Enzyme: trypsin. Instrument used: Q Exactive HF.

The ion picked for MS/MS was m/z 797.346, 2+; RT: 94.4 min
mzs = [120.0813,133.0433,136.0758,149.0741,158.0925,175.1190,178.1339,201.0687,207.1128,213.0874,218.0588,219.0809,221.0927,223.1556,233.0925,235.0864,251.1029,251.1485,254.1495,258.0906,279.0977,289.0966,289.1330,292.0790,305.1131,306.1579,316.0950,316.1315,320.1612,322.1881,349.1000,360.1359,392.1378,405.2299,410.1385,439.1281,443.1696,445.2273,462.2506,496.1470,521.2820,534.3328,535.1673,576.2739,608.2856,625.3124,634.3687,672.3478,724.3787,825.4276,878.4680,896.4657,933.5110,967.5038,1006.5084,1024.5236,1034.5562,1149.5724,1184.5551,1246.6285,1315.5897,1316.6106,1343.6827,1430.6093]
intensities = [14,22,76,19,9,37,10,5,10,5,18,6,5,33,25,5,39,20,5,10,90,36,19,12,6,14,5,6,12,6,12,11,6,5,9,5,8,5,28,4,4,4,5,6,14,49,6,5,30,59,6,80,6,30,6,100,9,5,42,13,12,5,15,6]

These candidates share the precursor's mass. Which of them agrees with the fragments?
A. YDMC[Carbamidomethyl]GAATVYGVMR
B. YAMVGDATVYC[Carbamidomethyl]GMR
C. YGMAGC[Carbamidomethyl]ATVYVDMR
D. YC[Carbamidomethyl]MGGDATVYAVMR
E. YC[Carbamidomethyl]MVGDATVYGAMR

A, which is YDMC[Carbamidomethyl]GAATVYGVMR. Matched ions (b and y): 14 for A, 3 for B, 4 for C, 4 for D and 3 for E.

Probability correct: 99%
Fragment ions: {"1024.5236": "y10", "279.0977": "b2", "896.4657": "y8", "136.0758": "imm. Y", "825.4276": "y7", "625.3124": "y5", "1184.5551": "y11", "251.1029": "a2", "175.1190": "y1", "289.0966": "int C[Carbamidomethyl]GA", "724.3787": "y6", "967.5038": "y9", "462.2506": "y4", "133.0433": "imm. C(cam)", "289.1330": "y2-NH3", "218.0588": "int C[Carbamidomethyl]G", "306.1579": "y2", "608.2856": "y5-NH3", "349.1000": "int MC[Carbamidomethyl]G", "1315.5897": "y12", "320.1612": "int VYG", "292.0790": "int MC[Carbamidomethyl]", "360.1359": "int C[Carbamidomethyl]GAA", "158.0925": "y1-NH3", "410.1385": "b3", "1006.5084": "y10-H2O", "221.0927": "int YG", "445.2273": "y4-NH3", "405.2299": "y3"}